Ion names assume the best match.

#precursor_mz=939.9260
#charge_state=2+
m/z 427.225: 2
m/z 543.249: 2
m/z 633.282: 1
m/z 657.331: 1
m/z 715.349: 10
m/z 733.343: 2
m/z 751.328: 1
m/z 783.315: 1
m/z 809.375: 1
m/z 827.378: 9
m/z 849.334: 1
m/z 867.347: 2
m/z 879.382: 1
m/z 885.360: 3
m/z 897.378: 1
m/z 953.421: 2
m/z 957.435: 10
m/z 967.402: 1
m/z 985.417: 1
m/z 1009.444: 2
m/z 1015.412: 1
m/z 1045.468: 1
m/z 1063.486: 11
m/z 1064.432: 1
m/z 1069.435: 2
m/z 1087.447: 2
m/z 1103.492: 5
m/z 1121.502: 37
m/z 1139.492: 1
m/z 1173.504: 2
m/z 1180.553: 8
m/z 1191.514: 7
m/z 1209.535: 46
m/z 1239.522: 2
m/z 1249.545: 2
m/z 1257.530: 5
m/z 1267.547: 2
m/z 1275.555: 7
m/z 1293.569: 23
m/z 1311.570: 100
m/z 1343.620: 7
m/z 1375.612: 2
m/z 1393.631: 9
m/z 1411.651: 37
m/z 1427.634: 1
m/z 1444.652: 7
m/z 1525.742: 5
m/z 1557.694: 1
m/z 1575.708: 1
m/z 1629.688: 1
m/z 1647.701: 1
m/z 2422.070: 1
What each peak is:
953.42	y8
1180.55	y10 +VQ
1343.62	y11 +Y
1444.65	y12 +T
1063.49	y9-18
1064.43	y9-17
1427.63	y12-17
1525.74	y13-18
Call: GYDVTYVQNFTDVDDK
Est. probability: 90%
Modifications: none
Calculated mass: 1877.8319 Da
Precursor error: +2.9 ppm
Backbone bonds with an ion: 4 of 15
Organism: Clostridioides difficile

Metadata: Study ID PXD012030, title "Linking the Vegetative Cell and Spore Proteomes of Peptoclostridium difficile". The sample material stems from Clostridioides difficile 630. The study compares the proteomes of Peptoclostridium difficile vegetative cells and spores. 15N-labelled vegetative cells are mixed with unlabelled spores for relative quantification of proteins shared or specific to each cell form. The sample: strain: 630; method: 15N metabolic labelling; ZIC-HILIC fractionation; nanoLC FT-ICR MS/MS. The peptides come from proteins digested with trypsin.